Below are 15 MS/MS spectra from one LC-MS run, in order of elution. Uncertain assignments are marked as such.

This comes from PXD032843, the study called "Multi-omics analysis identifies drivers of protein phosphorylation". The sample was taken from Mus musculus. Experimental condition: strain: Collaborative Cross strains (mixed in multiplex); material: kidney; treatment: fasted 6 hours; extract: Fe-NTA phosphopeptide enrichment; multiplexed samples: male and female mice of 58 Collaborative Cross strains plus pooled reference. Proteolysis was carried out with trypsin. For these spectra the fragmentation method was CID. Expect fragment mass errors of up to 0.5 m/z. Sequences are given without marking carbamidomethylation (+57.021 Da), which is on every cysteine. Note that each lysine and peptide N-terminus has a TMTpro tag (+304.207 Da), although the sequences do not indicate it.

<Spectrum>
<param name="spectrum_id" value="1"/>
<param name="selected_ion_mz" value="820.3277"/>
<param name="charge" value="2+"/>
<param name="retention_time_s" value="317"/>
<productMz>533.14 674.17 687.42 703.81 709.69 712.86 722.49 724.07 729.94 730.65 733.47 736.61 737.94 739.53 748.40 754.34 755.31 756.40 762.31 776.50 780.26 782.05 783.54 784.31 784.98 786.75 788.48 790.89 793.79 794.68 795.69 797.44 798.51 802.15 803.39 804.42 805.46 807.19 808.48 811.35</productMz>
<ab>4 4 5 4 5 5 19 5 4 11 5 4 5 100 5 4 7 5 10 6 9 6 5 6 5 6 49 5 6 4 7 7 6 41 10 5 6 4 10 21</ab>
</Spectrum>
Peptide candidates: {"M[+15.9949]ES[+79.9663]TEENEDR": "moderate, 65%", "M[+15.9949]EST[+79.9663]EENEDR": "very weak, 25%"}
The site of the modification is ambiguous.
Interpreted peaks (best match): 533.14 [y4], 748.40 [b3], 811.35 [precursor-H2O 2+]

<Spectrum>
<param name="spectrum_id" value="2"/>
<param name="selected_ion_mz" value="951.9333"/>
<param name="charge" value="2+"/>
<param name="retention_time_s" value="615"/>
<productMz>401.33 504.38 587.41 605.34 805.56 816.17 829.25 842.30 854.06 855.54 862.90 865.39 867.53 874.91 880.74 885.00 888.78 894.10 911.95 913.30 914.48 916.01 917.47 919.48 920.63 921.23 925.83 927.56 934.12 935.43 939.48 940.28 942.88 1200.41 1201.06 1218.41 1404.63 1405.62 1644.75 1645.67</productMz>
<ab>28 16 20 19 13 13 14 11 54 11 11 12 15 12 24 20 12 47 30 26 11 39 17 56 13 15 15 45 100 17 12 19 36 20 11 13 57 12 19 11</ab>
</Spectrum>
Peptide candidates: {"AQTPESCGSVT[+79.9663]PER": "weak, 40%", "AQTPES[+79.9663]CGSVTPER": "very weak, 25%", "AQT[+79.9663]PESCGSVTPER": "very weak, 10%", "AQTPESCGS[+79.9663]VTPER": "very weak, 10%"}
The site of the modification is ambiguous.
Interpreted peaks (best match): 401.33 [y3], 504.38 [b2], 605.34 [b3], 1200.41 [y11-H3PO4], 587.41 [b3-H2O], 1404.63 [b11-H3PO4], 942.88 [precursor-H2O 2+], 1405.62 [b11-H3PO4 13C]

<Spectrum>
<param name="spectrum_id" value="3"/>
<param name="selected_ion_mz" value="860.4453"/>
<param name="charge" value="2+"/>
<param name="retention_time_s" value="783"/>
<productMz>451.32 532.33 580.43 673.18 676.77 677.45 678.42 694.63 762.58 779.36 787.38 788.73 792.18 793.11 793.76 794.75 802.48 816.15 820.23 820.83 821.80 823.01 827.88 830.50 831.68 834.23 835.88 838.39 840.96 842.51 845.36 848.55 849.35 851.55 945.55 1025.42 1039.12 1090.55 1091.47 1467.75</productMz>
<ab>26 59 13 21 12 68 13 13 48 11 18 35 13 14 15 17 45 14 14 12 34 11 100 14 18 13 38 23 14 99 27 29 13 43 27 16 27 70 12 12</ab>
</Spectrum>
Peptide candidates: {"SAS[+79.9663]PSTQPEK": "moderate, 75%", "S[+79.9663]ASPSTQPEK": "very weak, 15%"}
The site of the modification is ambiguous.
Interpreted peaks (best match): 451.32 [y1], 580.43 [y2], 677.45 [y3], 1090.55 [y7], 787.38 [y4-H2O], 532.33 [b3-H3PO4], 945.55 [b7-H3PO4], 1025.42 [b7-H2O], 851.55 [precursor-H2O 2+], 678.42 [y3 13C], 1091.47 [y7 13C]

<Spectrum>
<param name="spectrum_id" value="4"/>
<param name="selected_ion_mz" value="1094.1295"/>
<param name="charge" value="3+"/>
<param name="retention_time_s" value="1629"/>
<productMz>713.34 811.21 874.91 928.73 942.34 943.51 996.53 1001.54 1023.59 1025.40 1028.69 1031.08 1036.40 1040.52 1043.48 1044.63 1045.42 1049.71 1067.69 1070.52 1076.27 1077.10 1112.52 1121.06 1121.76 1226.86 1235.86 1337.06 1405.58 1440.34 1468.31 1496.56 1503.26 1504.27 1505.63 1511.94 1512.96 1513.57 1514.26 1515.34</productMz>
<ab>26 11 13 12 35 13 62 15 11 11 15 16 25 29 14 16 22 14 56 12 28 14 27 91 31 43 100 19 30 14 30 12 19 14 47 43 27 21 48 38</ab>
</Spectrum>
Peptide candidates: {"S[+79.9663]HSDNDRPNCSWNTQYSSAYYTSR": "weak, 50%", "SHS[+79.9663]DNDRPNCSWNTQYSSAYYTSR": "very weak, 30%"}
The site of the modification is ambiguous.
Interpreted peaks (best match): 1121.06 [y18 2+], 1235.86 [y20 2+], 1405.58 [y23 2+], 811.21 [b4], 1040.52 [b6], 1028.69 [b14 2+], 1036.40 [b23 3+], 713.34 [b4-H3PO4], 942.34 [b6-H3PO4], 943.51 [b6-H3PO4 13C]

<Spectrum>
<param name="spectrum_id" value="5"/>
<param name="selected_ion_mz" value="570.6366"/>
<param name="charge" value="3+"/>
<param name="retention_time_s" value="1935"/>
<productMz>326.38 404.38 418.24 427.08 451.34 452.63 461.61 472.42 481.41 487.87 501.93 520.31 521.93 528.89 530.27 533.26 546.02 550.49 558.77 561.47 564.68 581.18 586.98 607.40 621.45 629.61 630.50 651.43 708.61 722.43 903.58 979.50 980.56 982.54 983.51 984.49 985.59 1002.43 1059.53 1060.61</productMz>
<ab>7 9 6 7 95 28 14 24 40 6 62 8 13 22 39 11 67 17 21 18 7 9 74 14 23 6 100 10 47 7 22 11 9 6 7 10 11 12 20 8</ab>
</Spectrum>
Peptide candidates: {"ASSS[+79.9663]ADVGISK": "moderate, 75%", "AS[+79.9663]SSADVGISK": "very weak, 15%", "ASS[+79.9663]SADVGISK": "very weak, 10%"}
The site of the modification is ambiguous.
Interpreted peaks (best match): 451.34 [y1], 651.43 [y3], 326.38 [y3 2+], 708.61 [y4], 404.38 [y5 2+], 581.18 [y8 2+], 550.49 [b3], 903.58 [b6], 1002.43 [b7], 501.93 [b7 2+], 1059.53 [b8], 530.27 [b8 2+], 586.98 [b9 2+], 630.50 [b10 2+], 984.49 [b7-H2O], 481.41 [b8-H3PO4 2+], 621.45 [b10-H2O 2+], 564.68 [precursor-H2O 3+], 1060.61 [b8 13C]

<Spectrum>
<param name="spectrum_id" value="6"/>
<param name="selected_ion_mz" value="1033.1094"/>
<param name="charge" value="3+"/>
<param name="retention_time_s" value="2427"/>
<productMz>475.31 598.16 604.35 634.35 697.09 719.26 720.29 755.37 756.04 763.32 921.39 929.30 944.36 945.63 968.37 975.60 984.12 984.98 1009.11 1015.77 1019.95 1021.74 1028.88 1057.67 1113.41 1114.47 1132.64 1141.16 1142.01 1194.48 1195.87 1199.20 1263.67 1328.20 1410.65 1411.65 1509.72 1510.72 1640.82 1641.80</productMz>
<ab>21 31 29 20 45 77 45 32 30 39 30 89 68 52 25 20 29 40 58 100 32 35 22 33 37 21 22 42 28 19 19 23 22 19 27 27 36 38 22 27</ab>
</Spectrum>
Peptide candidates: {"DTLEGTGDTSEVMDTQAGS[+79.9663]VDEENGR": "very strong, 98%"}
Mods: phosphorylation on S19
Chemical formula: C113[13C]7H195N32[15N]2O57PS
Theoretical neutral mass: 3096.3039 Da
Mass error: +0.8 ppm
Share of listed intensity explained: 52%
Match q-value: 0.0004
Interpreted peaks: 475.31 [y4], 604.35 [y5], 719.26 [y6], 1113.41 [y10], 634.35 [b3], 763.32 [b4], 921.39 [b6], 1194.48 [b9], 1410.65 [b11], 1509.72 [b12], 1640.82 [b13], 929.30 [b15 2+], 1028.88 [b17 2+], 968.37 [y8-NH3], 944.36 [y9-H3PO4], 984.12 [b16-H2O 2+], 720.29 [y6 13C], 1114.47 [y10 13C], 1411.65 [b11 13C], 1510.72 [b12 13C], 1641.80 [b13 13C]

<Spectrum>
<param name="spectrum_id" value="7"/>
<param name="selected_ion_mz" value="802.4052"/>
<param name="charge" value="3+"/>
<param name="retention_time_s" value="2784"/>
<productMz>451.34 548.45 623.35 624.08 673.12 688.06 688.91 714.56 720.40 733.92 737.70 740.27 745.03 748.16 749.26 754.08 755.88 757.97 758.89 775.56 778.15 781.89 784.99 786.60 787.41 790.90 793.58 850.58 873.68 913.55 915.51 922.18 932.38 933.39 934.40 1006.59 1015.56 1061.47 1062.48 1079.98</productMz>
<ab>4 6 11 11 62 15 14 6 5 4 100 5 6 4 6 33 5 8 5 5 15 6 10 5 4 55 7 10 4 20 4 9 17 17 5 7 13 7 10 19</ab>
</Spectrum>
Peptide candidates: {"KVS[+79.9663]NGAVEPQGSWEGTA": "strong, 90%"}
Mods: phosphorylation on S3
Chemical formula: C89[13C]14H164N23[15N]4O36P
Theoretical neutral mass: 2404.1921 Da
Mass error: +0.7 ppm
Share of listed intensity explained: 42%
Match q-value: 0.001
Interpreted peaks: 932.38 [y9], 1061.47 [y10], 623.35 [b6 2+], 673.12 [b7 2+], 922.18 [b12 2+], 1079.98 [b14 2+], 624.08 [b7-H3PO4 2+], 737.70 [b8 2+ or b1]

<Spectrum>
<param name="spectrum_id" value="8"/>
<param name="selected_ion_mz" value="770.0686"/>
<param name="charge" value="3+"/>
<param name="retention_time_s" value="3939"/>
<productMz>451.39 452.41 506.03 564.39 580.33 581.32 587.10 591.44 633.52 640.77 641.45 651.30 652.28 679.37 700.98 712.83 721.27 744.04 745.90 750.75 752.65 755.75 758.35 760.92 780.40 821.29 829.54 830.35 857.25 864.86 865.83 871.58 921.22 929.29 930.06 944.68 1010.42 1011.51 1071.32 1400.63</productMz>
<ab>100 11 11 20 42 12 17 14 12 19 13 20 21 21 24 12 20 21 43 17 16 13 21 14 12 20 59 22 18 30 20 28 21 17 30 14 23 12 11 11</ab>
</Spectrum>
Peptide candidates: {"ST[+79.9663]QGVTLTDLQEAEK": "weak, 40%", "S[+79.9663]TQGVTLTDLQEAEK": "very weak, 30%", "STQGVT[+79.9663]LTDLQEAEK": "very weak, 20%"}
The site of the modification is ambiguous.
Interpreted peaks (best match): 451.39 [y1], 580.33 [y2], 651.30 [y3], 780.40 [y4], 758.35 [b4], 857.25 [b5], 1071.32 [b7], 587.10 [b8 2+], 1400.63 [b10], 700.98 [b10 2+], 829.54 [b12 2+], 864.86 [b13 2+], 929.29 [b14 2+], 652.28 [b10-H3PO4 2+], 452.41 [y1 13C], 581.32 [y2 13C]

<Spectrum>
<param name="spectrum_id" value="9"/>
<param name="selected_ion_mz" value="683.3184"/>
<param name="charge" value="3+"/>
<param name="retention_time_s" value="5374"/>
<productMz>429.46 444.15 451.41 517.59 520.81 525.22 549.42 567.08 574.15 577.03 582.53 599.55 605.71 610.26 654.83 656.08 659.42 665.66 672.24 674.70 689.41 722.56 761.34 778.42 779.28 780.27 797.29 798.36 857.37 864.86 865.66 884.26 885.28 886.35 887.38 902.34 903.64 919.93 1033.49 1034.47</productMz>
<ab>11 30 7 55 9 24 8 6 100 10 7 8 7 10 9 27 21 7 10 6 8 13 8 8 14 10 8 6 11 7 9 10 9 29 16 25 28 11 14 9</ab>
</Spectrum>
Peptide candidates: {"DSS[+79.9663]LVFLPDPQETES": "weak, 45%", "DS[+79.9663]SLVFLPDPQETES": "weak, 45%"}
The site of the modification is ambiguous.
Interpreted peaks (best match): 902.34 [y8], 886.35 [b5], 1033.49 [b6], 517.59 [b6 2+], 574.15 [b7 2+], 857.37 [b12 2+], 672.24 [y6-H2O], 689.41 [b4-H3PO4], 887.38 [b5 13C], 1034.47 [b6 13C]

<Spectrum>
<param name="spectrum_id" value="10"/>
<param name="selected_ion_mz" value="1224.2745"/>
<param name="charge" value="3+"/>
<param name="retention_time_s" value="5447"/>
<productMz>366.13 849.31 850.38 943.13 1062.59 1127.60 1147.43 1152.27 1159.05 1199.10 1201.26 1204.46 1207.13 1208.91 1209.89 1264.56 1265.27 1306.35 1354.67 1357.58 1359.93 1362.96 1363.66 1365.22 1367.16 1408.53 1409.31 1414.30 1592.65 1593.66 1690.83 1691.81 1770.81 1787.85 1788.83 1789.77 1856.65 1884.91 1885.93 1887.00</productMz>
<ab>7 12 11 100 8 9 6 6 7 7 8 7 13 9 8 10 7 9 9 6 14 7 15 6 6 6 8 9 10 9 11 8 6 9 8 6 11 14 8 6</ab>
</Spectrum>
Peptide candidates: {"MSSAVS[+79.9663]PTPDITSEPPGYIYSSNFHAVK": "weak, 40%", "MSSAVSPT[+79.9663]PDITSEPPGYIYSSNFHAVK": "very weak, 5%", "MSS[+79.9663]AVSPTPDITSEPPGYIYSSNFHAVK": "very weak, 5%", "MS[+79.9663]SAVSPTPDITSEPPGYIYSSNFHAVK": "very weak, 5%"}
The site of the modification is ambiguous.
Interpreted peaks (best match): 1362.96 [y22 2+], 1357.58 [b10], 1787.85 [b14], 1884.91 [b15], 849.31 [b6-H3PO4], 1127.60 [b8-H2O], 1408.53 [b24-H3PO4 2+], 1788.83 [b14 13C], 1885.93 [b15 13C]

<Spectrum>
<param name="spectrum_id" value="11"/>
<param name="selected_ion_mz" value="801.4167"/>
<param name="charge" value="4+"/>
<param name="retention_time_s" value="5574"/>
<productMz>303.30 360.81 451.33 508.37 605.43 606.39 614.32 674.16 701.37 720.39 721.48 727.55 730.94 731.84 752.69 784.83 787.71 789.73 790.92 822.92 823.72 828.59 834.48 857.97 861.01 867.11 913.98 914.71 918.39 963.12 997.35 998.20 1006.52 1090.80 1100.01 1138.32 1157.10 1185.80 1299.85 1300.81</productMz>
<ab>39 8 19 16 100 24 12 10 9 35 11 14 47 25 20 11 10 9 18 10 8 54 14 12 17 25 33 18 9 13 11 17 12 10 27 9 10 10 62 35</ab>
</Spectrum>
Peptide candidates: {"VLT[+79.9663]PTQVM[+15.9949]NRPSSISWDGLDPGK": "very weak, 30%", "VLTPTQVM[+15.9949]NRPSS[+79.9663]ISWDGLDPGK": "very weak, 25%", "VLTPTQVM[+15.9949]NRPS[+79.9663]SISWDGLDPGK": "very weak, 20%", "VLTPT[+79.9663]QVM[+15.9949]NRPSSISWDGLDPGK": "very weak, 5%"}
The site of the modification is ambiguous.
Interpreted peaks (best match): 451.33 [y1], 508.37 [y2], 605.43 [y3], 303.30 [y3 2+], 720.39 [y4], 360.81 [y4 2+], 963.12 [b14 2+], 1100.01 [b16 2+], 1157.10 [b17 2+], 1185.80 [b18 2+], 1299.85 [b20 2+], 730.94 [y11-H2O 2+], 822.92 [y13-H2O 2+], 913.98 [b14-H3PO4 2+], 1006.52 [b15 2+ or b6-H2O], 606.39 [y3 13C], 721.48 [y4 13C]

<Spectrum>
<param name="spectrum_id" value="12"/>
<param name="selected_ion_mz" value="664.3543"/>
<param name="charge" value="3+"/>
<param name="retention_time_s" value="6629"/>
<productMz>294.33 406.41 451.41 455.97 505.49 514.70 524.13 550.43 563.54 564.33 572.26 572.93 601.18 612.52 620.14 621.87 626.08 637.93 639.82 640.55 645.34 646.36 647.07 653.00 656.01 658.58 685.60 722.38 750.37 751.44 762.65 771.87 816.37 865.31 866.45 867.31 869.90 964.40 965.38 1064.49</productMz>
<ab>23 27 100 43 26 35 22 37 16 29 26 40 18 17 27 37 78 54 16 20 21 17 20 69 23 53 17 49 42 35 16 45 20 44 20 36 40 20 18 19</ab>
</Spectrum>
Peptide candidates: {"RGSGS[+79.9663]VVVDLLYWR": "weak, 40%", "RGS[+79.9663]GSVVVDLLYWR": "very weak, 5%"}
The site of the modification is ambiguous.
Interpreted peaks (best match): 524.13 [y3], 750.37 [y5], 865.31 [y6], 964.40 [y7], 563.54 [b8 2+], 816.37 [b12 2+], 620.14 [y4-NH3], 572.26 [b9-H3PO4 2+], 685.60 [b11-H3PO4 2+], 514.70 [b8-H3PO4 2+ or b7 2+], 645.34 [b4-NH3 or y11-H3PO4 2+], 658.58 [precursor-H2O 3+], 866.45 [y6 13C]

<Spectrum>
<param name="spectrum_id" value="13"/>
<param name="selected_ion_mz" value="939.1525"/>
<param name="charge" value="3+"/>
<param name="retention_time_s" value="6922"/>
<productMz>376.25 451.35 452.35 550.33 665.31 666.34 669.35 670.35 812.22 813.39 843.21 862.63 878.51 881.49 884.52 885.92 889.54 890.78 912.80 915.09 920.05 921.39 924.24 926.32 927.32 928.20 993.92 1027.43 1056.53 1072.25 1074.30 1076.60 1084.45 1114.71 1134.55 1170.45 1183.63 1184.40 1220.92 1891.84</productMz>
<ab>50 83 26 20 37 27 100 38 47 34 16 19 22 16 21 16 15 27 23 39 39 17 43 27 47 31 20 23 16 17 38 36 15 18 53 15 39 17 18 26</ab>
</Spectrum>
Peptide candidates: {"APPVPGAVS[+79.9663]GGSGEVDELFDVK": "weak, 45%", "APPVPGAVSGGS[+79.9663]GEVDELFDVK": "weak, 45%"}
The site of the modification is ambiguous.
Interpreted peaks (best match): 451.35 [y1], 550.33 [y2], 665.31 [y3], 812.22 [y4], 1074.30 [y18 2+], 1220.92 [y21 2+], 376.25 [b1], 669.35 [b4], 881.49 [b16 2+], 912.80 [y15-H3PO4 2+], 1114.71 [y19-H2O 2+], 1027.43 [b19-H3PO4 2+], 1084.45 [b20-H3PO4 2+], 1134.55 [b21-H3PO4 2+], 452.35 [y1 13C], 670.35 [b4 13C]

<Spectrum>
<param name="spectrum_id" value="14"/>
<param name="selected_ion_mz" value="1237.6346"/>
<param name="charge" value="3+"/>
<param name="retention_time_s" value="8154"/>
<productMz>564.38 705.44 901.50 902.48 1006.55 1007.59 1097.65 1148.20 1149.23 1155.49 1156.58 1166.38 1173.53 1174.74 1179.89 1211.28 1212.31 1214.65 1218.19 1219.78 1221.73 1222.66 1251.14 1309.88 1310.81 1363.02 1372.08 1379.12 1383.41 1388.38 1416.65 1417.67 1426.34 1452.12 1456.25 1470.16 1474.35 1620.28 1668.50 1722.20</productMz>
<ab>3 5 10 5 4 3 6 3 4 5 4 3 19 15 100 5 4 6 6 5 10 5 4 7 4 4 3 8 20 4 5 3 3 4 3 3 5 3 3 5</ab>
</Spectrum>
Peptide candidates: {"SISLPVPVLVEDTSSSSEYGSVS[+79.9663]PDTELK": "strong, 85%"}
Mods: phosphorylation on S23
Chemical formula: C147[13C]14H263N32[15N]4O60P
Theoretical neutral mass: 3709.8724 Da
Mass error: +2.6 ppm
Share of listed intensity explained: 27%
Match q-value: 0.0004
Interpreted peaks: 1006.55 [y6], 1173.53 [y7], 1416.65 [y10], 1251.14 [y20 2+], 705.44 [b4], 901.50 [b6], 1097.65 [b8], 1309.88 [b10], 1148.20 [b19 2+], 1155.49 [y7-H2O], 1211.28 [b21-H2O 2+], 902.48 [b6 13C], 1310.81 [b10 13C], 1417.67 [y10 13C]

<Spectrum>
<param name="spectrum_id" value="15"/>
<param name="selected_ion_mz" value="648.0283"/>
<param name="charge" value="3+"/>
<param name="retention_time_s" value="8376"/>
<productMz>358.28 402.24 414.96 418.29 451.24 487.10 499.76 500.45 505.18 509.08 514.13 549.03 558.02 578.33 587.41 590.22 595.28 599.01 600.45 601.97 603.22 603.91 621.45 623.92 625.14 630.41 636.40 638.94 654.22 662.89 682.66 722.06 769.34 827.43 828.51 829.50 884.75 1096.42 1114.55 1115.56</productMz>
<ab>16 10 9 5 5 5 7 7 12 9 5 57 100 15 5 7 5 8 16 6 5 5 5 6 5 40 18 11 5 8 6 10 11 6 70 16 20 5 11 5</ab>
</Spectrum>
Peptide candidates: {"ISLPLPTFS[+79.9663]SLNLR": "weak, 55%", "ISLPLPTFSS[+79.9663]LNLR": "weak, 40%"}
The site of the modification is ambiguous.
Interpreted peaks (best match): 402.24 [y3], 769.34 [y6], 1114.55 [y9], 558.02 [y9 2+], 662.89 [y11 2+], 418.29 [b1], 358.28 [b4 2+], 828.51 [b5], 414.96 [b5 2+], 587.41 [b8 2+], 884.75 [b13 2+], 549.03 [y9-H2O 2+], 600.45 [b3-H2O], 578.33 [b8-H2O 2+], 722.06 [b11-H3PO4 2+], 505.18 [b2 or b7-H2O 2+], 509.08 [y8 2+ or y9-H3PO4 2+], 829.50 [b5 13C], 1115.56 [y9 13C]